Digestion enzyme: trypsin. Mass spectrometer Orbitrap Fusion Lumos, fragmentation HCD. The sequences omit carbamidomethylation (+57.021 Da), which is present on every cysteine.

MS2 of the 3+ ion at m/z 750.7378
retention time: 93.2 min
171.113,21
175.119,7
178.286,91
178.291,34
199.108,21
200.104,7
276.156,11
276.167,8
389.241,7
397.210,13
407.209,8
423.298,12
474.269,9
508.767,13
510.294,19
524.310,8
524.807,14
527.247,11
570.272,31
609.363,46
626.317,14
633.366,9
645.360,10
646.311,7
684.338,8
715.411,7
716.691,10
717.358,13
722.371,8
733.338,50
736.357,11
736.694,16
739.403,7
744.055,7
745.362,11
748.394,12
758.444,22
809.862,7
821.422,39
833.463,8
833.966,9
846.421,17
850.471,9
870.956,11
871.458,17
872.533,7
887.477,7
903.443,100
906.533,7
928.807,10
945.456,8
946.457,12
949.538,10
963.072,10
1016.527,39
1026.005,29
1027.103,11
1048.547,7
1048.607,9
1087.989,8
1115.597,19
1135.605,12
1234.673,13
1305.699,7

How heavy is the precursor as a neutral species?
2249.192 Da [(m/z − 1.00728) × 3].

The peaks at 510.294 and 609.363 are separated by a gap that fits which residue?
That is a gap of 99.069, so it matches valine (V) (residue mass 99.068).

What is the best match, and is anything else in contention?
GEPIIVPSQDVVLGLYYMTR
Assignment confidence: confident

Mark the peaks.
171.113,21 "internal LG"
175.119,7 "y1"
178.286,91 "?"
178.291,34 "?"
199.108,21 "?"
200.104,7 "?"
276.156,11 "?"
276.167,8 "y2"
389.241,7 "?"
397.210,13 "b4"
407.209,8 "y3"
423.298,12 "internal PIIV"
474.269,9 "?"
508.767,13 "y8++"
510.294,19 "b5"
524.310,8 "?"
524.807,14 "?"
527.247,11 "internal PSQDV"
570.272,31 "y4"
609.363,46 "b6"
626.317,14 "internal PSQDVV"
633.366,9 "?"
645.360,10 "?"
646.311,7 "?"
684.338,8 "?"
715.411,7 "?"
716.691,10 "?"
717.358,13 "?"
722.371,8 "?"
733.338,50 "y5"
736.357,11 "?"
736.694,16 "?"
739.403,7 "?"
744.055,7 "?"
745.362,11 "?"
748.394,12 "?"
758.444,22 "?"
809.862,7 "?"
821.422,39 "y14++"
833.463,8 "?"
833.966,9 "?"
846.421,17 "y6"
850.471,9 "?"
870.956,11 "y15++"
871.458,17 "y15++ iso1"
872.533,7 "?"
887.477,7 "?"
903.443,100 "y7"
906.533,7 "?"
928.807,10 "?"
945.456,8 "?"
946.457,12 "?"
949.538,10 "?"
963.072,10 "?"
1016.527,39 "y8"
1026.005,29 "?"
1027.103,11 "?"
1048.547,7 "?"
1048.607,9 "?"
1087.989,8 "?"
1115.597,19 "y9"
1135.605,12 "b11"
1234.673,13 "b12"
1305.699,7 "?"

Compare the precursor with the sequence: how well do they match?
Expected m/z 750.7328; deviation +6.7 ppm.

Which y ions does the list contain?
y1, y2, y3, y4, y5, y6, y7, y8, y9, y14 and y15.